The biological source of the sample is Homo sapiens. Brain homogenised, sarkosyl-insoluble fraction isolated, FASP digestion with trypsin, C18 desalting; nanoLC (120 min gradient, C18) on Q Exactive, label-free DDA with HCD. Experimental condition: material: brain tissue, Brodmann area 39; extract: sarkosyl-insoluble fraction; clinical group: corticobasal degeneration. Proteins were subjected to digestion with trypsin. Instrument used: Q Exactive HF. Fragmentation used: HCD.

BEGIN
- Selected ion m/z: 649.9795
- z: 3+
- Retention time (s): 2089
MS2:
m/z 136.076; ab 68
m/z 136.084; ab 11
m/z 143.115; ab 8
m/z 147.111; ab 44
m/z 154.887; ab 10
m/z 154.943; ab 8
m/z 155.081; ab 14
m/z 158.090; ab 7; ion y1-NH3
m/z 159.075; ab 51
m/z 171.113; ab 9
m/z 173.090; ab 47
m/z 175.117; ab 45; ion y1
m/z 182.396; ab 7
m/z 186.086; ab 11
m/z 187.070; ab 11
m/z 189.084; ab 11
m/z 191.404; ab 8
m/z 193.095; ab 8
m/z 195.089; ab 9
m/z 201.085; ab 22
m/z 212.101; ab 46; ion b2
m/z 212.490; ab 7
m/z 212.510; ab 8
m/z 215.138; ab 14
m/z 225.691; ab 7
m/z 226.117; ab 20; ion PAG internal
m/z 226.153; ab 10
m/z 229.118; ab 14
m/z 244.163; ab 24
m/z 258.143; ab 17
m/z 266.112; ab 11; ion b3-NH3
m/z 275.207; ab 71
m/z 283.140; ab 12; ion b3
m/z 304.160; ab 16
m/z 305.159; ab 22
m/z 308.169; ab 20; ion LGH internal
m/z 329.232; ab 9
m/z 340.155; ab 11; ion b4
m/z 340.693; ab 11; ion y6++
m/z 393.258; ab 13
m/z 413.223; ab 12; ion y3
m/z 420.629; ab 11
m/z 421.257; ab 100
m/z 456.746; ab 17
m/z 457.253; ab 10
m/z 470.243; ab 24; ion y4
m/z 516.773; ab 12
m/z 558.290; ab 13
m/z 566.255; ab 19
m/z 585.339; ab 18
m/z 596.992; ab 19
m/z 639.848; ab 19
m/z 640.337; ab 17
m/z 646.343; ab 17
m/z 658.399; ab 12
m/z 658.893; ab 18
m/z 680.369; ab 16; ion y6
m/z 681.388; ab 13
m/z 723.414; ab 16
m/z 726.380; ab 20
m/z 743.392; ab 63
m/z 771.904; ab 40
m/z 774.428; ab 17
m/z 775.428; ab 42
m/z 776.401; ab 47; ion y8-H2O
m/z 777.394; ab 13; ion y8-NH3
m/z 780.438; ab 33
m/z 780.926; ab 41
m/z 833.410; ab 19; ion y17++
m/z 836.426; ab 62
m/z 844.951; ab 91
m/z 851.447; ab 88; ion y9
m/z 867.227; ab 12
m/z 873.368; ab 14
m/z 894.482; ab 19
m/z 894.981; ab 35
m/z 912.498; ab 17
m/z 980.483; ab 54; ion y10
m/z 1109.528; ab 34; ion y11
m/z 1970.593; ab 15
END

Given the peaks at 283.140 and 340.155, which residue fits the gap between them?
It works out to 57.015, which fits glycine (G) (residue mass 57.021).

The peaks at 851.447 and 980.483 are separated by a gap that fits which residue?
That is a gap of 129.036, so it matches glutamate (E) (residue mass 129.043).

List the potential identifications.
NPAGVSQGQEEGGGPLGHTR
P(correct): 0.99
Lower-ranked matches: none close